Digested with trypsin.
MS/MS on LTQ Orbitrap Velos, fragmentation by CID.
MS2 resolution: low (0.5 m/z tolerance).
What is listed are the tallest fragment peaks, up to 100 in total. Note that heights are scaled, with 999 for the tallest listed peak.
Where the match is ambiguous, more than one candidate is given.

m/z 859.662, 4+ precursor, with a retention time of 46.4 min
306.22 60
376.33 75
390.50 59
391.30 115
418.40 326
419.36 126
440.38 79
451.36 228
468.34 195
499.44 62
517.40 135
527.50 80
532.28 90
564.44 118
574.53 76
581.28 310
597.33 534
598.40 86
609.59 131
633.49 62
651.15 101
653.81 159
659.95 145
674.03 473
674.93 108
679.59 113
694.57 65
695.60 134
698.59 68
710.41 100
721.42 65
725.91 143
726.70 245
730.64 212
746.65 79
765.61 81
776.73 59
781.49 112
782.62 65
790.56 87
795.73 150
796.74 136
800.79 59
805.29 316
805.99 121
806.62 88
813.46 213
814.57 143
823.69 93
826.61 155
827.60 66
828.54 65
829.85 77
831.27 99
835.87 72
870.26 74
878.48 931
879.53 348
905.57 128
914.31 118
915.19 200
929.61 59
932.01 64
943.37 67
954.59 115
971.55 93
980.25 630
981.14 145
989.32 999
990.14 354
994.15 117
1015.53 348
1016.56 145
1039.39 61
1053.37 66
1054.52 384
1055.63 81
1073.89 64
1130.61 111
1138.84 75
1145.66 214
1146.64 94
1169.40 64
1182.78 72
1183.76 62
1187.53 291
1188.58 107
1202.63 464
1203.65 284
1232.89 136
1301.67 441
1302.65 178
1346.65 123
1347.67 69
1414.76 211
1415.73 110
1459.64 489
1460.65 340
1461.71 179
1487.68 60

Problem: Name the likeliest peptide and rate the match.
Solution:
  [+304.2054]-AM[+15.9949]QNC[+57.0215]EYELPAAEGTPNGEVGAM[+15.9949]DLK[+304.2054], probability 99%

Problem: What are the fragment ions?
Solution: {"451.36": "y1", "564.44": "y2", "679.59": "y3", "826.61": "y4", "954.59": "y6", "527.50": "y7++", "725.91": "y11++", "776.73": "y12++", "805.29": "y13++", "989.32": "y17++", "376.33": "b1", "765.61": "b4", "1054.52": "b6", "1346.65": "b8", "674.03": "b8++", "1459.64": "b9", "914.31": "b13++", "633.49": "b3-H2O", "827.60": "y4 M+1", "1055.63": "b6 M+1", "1347.67": "b8 M+1", "1460.65": "b9 M+1"}

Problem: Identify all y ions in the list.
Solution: y1, y2, y3, y4, y6, y7, y11, y12, y13 and y17.

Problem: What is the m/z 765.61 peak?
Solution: The peak at m/z 765.61 belongs to b4, i.e. the first 4 residues (AMQN), charge 1+.

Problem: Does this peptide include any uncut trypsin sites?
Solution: Zero missed sites.